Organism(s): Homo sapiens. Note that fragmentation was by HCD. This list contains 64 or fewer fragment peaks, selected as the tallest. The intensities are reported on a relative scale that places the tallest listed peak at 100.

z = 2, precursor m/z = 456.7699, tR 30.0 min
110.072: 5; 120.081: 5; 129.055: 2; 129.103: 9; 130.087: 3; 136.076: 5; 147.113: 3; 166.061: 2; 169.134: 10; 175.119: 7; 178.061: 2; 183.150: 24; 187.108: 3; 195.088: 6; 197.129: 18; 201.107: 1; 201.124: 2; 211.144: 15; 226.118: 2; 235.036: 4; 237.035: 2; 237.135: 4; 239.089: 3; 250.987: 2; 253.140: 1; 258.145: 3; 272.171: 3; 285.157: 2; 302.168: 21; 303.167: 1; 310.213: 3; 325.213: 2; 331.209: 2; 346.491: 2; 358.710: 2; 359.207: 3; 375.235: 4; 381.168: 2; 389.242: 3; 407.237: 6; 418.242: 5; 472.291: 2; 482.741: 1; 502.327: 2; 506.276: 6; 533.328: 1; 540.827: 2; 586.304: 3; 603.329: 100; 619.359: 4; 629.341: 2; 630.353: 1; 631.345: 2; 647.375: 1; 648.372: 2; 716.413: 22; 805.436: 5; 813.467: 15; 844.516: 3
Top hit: VPLPMTVR - 99%
Mods: none
Monoisotopic mass: 911.5263 Da
Mass error: -1.1 ppm
Share of listed intensity explained: 68%
Cleavages seen: 6 of 7
Observed mass: 911.525 Da
Residues whose order the peaks leave open: T6-V7
Fragment annotation:
| m/z | ion |
|---|---|
| 603.329 | y5 |
| 183.150 | int(PL-28) |
| 716.413 | y6 |
| 302.168 | y5(2+) |
| 197.129 | b2 |
| 211.144 | int(PL) |
| 813.467 | y7 |
| 169.134 | a2 |
| 175.119 | y1 |
| 407.237 | y7(2+) |
| 506.276 | y4 |
| 375.235 | y3 |
| 310.213 | b3 |
| 586.304 | y5-17 |
| 358.710 | y6(2+) |
| 201.124 | int(TV) |